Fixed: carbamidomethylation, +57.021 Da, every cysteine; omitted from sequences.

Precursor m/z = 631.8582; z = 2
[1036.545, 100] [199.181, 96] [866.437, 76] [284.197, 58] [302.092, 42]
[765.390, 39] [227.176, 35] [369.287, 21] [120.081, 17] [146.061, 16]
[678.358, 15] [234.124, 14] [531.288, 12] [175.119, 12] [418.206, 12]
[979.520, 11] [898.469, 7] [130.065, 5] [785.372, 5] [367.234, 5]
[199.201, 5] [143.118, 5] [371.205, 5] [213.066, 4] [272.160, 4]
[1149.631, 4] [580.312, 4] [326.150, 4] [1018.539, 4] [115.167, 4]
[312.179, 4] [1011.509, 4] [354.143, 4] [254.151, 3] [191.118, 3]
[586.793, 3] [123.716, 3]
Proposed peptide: LLGLTSFINER
ID confidence: 0.99
Mass error: -0.9 ppm
Intensity explained: 75%
Backbone bonds with an ion: 9 of 10
Protein's organism: Liquorilactobacillus hordei
Labelled peaks:
  175.119 y1 +R
  418.206 y3 +NE
  531.288 y4 +I
  678.358 y5 +F
  765.390 y6 +S
  866.437 y7 +T
  979.520 y8 +L
  1036.545 y9 +G
  1149.631 y10 +L
  227.176 b2 +LL
  284.197 b3 +G
  1018.539 y9-H2O
  199.181 a2
  254.151 GLT-H2O internal
  272.160 GLT internal
  120.081 F immonium

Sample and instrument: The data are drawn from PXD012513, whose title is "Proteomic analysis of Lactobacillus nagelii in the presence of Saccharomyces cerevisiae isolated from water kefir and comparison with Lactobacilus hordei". Recorded for this sample: organism: Liquorilactobacillus hordei; strain: TMW 1.1822; material: whole culture cells; treatment: none (single culture); time: 10 hour; medium: water kefir medium. Protein cleavage by trypsin. Instrument: Q Exactive HF, HCD.